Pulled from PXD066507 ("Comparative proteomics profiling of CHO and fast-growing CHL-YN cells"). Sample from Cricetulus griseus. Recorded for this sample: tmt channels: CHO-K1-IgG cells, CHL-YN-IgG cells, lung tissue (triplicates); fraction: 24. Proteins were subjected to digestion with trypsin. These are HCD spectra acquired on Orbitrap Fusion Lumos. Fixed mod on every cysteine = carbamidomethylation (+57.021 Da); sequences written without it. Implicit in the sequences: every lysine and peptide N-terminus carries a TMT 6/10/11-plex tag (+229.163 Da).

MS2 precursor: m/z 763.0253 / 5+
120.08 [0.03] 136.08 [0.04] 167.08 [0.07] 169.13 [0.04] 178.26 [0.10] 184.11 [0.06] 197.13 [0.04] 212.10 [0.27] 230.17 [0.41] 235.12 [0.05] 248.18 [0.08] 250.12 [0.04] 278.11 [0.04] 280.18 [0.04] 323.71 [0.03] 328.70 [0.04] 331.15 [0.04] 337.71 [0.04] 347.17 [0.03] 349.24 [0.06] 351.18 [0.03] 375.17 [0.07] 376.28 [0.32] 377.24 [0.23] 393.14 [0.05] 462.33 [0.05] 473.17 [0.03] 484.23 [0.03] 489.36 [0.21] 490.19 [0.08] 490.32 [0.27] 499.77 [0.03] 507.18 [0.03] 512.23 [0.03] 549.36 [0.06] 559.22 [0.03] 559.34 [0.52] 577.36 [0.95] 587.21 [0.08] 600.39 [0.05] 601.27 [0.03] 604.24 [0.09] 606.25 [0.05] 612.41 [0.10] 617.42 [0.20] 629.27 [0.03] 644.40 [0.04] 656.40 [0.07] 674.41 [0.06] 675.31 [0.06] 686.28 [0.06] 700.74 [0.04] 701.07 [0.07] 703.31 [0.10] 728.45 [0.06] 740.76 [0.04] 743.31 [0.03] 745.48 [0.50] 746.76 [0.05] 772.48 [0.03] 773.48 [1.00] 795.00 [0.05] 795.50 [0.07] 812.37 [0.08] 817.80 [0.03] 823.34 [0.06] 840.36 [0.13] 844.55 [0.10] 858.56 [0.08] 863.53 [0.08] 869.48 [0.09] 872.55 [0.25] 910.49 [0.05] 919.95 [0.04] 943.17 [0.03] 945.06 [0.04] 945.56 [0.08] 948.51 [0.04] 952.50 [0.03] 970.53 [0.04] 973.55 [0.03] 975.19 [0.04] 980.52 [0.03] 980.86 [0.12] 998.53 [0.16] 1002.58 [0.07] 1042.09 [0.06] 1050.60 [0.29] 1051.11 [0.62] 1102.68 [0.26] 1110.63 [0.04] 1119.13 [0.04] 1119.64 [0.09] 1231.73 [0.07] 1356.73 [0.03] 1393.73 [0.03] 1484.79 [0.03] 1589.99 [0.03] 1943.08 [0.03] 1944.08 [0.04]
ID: FLSPVVPNYDNVHPNYHKEPFLQQLK
Estimated confidence: near certain, 99%
Formula: C171[13C]12H275N40[15N]3O45 | Calculated mass: 3810.0866 Da | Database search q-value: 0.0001 | Protein match: Eukaryotic translation initiation factor 3 subunit L (EIF3L, G3I505) | Position in protein: 422-447 | Taxon: Cricetulus griseus | Neutral mass: 3810.090 Da | Stretches of unproven order: P7-V12, P14-N15, P20-F21
Fragment annotation: 120.08 F immonium; 136.08 Y immonium; 169.13 internal PV-CO; 184.11 internal PN-CO; 197.13 internal PV; 212.10 internal PN; 230.17 cleaved tag; 235.12 internal HP; 250.12 internal NY-CO; 278.11 internal NY; 349.24 a1; 351.18 internal NVH; 375.17 internal PNY; 376.28 y1; 377.24 b1; 393.14 internal NYD; 462.33 a2; 489.36 y2; 490.19 internal PNYD; 490.32 b2; 507.18 internal NYDN; 512.23 internal HPNY; 549.36 a3; 559.34 b3-H2O; 577.36 b3; 600.39 y3-NH3; 604.24 internal PNYDN; 617.42 y3; 656.40 b4-H2O; 674.41 b4; 700.74 y13³⁺; 701.07 y13³⁺ 13C; 703.31 internal PNYDNV; 728.45 y4-NH3; 745.48 y4; 773.48 b5; 795.00 y9²⁺; 795.50 y9²⁺ 13C; 844.55 a6; 858.56 y5; 863.53 y10²⁺; 869.48 internal PNYHK; 872.55 b6; 945.06 y11²⁺; 945.56 y11²⁺ 13C; 980.52 y20³⁺; 998.53 internal PNYHKE; 1042.09 y13-NH3²⁺; 1050.60 y13²⁺; 1051.11 y13²⁺ 13C; 1102.68 y7; 1110.63 y14-NH3²⁺; 1119.13 y14²⁺; 1119.64 y14²⁺ 13C; 1231.73 y8